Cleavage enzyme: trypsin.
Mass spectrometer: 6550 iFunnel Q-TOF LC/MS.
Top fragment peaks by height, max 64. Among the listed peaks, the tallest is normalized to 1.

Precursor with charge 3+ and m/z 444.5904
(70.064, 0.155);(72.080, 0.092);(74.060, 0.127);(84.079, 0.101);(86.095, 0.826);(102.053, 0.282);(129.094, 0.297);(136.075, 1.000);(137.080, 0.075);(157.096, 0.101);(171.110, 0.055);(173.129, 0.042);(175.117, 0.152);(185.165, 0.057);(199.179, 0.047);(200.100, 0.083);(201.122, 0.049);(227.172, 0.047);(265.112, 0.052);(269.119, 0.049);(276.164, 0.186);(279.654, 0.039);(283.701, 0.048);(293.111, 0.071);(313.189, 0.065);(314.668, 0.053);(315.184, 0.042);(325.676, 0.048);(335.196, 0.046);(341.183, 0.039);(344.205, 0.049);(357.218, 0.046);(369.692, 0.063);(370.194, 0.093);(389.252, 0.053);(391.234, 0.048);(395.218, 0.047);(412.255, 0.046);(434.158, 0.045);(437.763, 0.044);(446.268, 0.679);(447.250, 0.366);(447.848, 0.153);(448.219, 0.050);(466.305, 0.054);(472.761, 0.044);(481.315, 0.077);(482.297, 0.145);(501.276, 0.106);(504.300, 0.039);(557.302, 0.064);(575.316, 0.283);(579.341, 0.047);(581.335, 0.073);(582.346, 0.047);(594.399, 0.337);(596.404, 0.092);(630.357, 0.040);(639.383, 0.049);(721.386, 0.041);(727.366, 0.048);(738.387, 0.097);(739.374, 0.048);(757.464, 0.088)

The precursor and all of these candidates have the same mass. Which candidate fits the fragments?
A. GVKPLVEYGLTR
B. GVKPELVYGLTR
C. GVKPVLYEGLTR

Answer: C

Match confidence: 0.99
Peak labels: 175.12 is y1; 276.16 is y2; 389.25 is y3; 446.27 is y4; 575.32 is y5; 738.39 is y6; 369.69 is y6 2+; 157.10 is b2; 481.32 is b5; 594.40 is b6; 757.46 is b7; 579.34 is b11 2+; 557.30 is y5-H2O; 293.11 is internal YE; 70.06 is immonium P; 72.08 is immonium V; 74.06 is immonium T; 86.10 is immonium L/I; 136.08 is immonium Y; 137.08 is immonium Y 13C